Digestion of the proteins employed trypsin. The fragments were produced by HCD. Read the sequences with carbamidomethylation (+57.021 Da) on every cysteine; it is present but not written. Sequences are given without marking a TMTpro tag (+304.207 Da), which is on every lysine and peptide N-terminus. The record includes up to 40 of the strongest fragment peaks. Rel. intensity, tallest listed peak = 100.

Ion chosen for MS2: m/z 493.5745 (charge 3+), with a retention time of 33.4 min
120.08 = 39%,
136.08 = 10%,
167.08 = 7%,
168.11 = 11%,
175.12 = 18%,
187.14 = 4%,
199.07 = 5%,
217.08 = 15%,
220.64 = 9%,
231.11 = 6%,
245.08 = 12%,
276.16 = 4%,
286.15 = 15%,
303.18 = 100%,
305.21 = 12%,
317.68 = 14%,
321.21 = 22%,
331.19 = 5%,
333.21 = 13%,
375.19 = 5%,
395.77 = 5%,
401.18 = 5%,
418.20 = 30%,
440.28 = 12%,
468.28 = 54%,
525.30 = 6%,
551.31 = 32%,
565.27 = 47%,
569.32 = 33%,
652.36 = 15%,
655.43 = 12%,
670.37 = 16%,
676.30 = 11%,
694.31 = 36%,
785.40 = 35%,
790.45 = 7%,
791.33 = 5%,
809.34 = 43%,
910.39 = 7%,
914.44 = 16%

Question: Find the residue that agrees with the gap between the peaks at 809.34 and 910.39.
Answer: Gap: 101.05 | Match: threonine (T) | Residue mass: 101.05

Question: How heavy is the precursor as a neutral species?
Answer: 1477.702 Da, i.e. (m/z − 1.00728) × 3.

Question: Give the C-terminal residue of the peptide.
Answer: Residue: arginine (R).

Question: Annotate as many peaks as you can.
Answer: {"120.08": "immonium F", "136.08": "immonium Y", "175.12": "y1", "199.07": "internal TD-H2O", "217.08": "internal TD", "245.08": "internal DE", "286.15": "y2-NH3", "303.18": "y2", "305.21": "intact tag", "401.18": "y3-NH3", "418.20": "y3", "440.28": "a1", "468.28": "b1", "551.31": "b2-H2O", "565.27": "y4", "569.32": "b2", "652.36": "b3-H2O", "670.37": "b3", "676.30": "y5-H2O", "694.31": "y5", "785.40": "b4", "791.33": "y6-H2O", "809.34": "y6", "910.39": "y7", "914.44": "b5"}

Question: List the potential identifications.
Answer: YTTDEFDQR (confidence 99%)

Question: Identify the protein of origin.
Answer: Neurofibromin (Nf1, Q04690), residues 2631 to 2639.

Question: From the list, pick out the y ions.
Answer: y1, y2, y3, y4, y5, y6 and y7.

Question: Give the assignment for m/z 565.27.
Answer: m/z: 565.27 | Ion: y4 | Description: the last 4 residues (FDQR), charge 1+

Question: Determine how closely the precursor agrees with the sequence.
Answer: Calculated m/z: 493.5743; error: +0.5 ppm.